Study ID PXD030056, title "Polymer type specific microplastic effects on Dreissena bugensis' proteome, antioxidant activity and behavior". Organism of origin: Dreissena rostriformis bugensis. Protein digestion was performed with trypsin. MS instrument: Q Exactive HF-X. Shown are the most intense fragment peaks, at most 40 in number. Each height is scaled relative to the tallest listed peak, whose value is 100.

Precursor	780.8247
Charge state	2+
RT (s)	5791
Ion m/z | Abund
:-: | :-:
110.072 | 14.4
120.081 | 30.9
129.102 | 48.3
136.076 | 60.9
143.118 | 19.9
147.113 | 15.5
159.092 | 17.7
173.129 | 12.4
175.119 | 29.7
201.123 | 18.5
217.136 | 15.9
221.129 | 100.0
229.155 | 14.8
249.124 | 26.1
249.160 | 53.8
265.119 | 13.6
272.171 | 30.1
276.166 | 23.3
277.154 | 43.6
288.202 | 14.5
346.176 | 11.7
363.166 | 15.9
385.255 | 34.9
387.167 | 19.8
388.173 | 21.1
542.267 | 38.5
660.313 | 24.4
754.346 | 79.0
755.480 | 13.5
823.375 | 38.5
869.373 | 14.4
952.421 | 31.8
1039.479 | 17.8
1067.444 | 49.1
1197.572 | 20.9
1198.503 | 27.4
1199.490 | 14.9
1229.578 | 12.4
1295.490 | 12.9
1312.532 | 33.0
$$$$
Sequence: TFNMDEYC(+57.02)DIPR - 99%
Modifications: carbamidomethylation on C8 | Formula: C66H97N17O23S2 | Monoisotopic mass: 1559.6385 Da | Error: -2.3 ppm | Intensity explained: 46% | Bond coverage: 9 of 11 | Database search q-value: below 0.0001 | Source protein: Glucosamine-6-phosphate isomerase (DPMN_115620, A0A9D4QTI7) | Protein positions: 68-79
Peak assignments: 175.119 y1, 272.171 y2, 385.255 y3, 660.313 y5, 823.375 y6, 952.421 y7, 1067.444 y8, 1312.532 y10, 249.124 b2, 363.166 b3, 1295.490 y10-NH3, 221.129 a2, 120.081 imm(F), 136.076 imm(Y)